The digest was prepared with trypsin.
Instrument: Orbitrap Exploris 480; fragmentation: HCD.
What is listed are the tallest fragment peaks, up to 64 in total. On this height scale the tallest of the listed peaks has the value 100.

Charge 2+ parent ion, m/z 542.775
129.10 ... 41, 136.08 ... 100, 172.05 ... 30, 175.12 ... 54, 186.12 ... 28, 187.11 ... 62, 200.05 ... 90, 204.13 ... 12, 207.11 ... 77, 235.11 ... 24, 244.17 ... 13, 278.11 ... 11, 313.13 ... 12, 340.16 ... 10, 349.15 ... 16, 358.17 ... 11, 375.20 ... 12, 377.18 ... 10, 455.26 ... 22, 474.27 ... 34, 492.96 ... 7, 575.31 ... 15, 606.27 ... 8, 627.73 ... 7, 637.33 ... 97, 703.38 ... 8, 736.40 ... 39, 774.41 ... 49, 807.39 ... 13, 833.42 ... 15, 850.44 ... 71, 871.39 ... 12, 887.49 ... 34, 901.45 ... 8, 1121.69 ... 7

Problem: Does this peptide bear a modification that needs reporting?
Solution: No.

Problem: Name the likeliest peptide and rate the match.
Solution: AYNVYVAER
ID confidence: 0.99
Alternatives: -

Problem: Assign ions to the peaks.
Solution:
  136.08 Imm-Y
  637.33 y5
  207.11 a2
  850.44 y7
  175.12 y1
  736.40 y6
  474.27 y4
  235.11 b2
  349.15 b3
  833.42 y7-NH3
  375.20 y3
  278.11 int YN
  358.17 y3-NH3
  377.18 int YNV